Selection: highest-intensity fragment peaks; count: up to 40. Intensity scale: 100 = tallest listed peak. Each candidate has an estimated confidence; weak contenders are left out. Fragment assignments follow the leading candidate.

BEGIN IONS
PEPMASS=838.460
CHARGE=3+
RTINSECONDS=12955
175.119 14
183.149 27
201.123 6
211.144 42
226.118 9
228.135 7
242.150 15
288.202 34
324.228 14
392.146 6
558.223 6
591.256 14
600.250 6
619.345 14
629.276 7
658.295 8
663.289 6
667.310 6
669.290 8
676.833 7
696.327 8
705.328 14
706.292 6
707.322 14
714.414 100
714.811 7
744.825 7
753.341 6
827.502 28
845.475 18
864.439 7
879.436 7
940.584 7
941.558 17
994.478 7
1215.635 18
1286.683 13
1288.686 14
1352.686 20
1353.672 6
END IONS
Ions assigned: y_1 175.12, y_2 288.20, y_6 714.41, y_7 827.50, y_8 940.58, y_10 1215.64, y_11 1286.68, b_2 242.15, b_5 619.35, internal-LP-CO 183.15, internal-LP 211.14, internal-PLL 324.23
Plausible peptides:
  QLTYLPTSPLLADC[Carbamidomethyl]IIPITDIR, 0.90
Modified residues: carbamidomethylation on C14
Intensity explained: 56%
Taxon: Homo sapiens
Observed mass: 2512.358 Da
Residues whose order the peaks leave open: Q1-L2, T3-L5, P6-L11, D13-C14, P17-D20

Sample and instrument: Species of origin: Homo sapiens. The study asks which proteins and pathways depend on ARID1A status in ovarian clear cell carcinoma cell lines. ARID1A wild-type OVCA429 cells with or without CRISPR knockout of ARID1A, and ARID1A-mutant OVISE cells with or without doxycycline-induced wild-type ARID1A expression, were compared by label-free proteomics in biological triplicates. Experimental condition: material: cultured cells; medium: RPMI 1640 with 10% fetal calf serum. Fragmentation: HCD.